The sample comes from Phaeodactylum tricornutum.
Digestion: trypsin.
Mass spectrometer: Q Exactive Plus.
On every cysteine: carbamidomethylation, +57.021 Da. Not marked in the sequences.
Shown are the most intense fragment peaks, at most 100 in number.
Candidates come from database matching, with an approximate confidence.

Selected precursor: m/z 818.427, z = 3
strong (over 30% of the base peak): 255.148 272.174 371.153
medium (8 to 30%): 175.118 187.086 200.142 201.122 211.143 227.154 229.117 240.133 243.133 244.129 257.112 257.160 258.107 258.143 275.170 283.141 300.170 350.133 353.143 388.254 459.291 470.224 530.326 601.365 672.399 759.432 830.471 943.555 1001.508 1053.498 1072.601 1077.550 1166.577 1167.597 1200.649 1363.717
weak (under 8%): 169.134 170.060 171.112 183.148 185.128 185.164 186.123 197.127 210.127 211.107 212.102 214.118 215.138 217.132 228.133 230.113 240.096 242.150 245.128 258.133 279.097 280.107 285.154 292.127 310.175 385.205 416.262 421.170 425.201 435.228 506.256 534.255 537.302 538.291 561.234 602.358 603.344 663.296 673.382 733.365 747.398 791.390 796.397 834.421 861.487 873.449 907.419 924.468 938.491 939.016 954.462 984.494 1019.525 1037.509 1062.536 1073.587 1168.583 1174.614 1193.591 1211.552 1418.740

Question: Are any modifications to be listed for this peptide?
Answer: None to report.

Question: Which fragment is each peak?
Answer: y2 +QK = 275.170; y3 +L = 388.254; y4 +A = 459.291; y5 +A = 530.326; y6 +A = 601.365; y7 +A = 672.399; y8 +S = 759.432; y9 +A = 830.471; y10 +L = 943.555; y11 +E = 1072.601; y12 +Q = 1200.649; y13 +Y = 1363.717; y20(2+) = 1077.550; b2 +WI = 300.170; y2-H2O = 257.160; y2-NH3 = 258.143; a2 = 272.174; internal ASA-H2O = 212.102; internal AAA = 214.118; internal ASA = 230.113; internal DAA = 258.107; internal AAAA = 285.154; internal YDA = 350.133; internal AALE = 385.205; internal YQE = 421.170; internal YQEL = 534.255

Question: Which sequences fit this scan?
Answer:
1. WIYDAALEKYQELASAAAALQK [confident]

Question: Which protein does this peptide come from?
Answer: Haloacid dehalogenase-like hydrolase (PHATRDRAFT_47922, B7G5D1), residues 271 to 292.

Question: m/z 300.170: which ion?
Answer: That peak, m/z 300.170, is b2: the first 2 residues (WI), charge 1+.

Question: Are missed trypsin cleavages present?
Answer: 1, located after K9.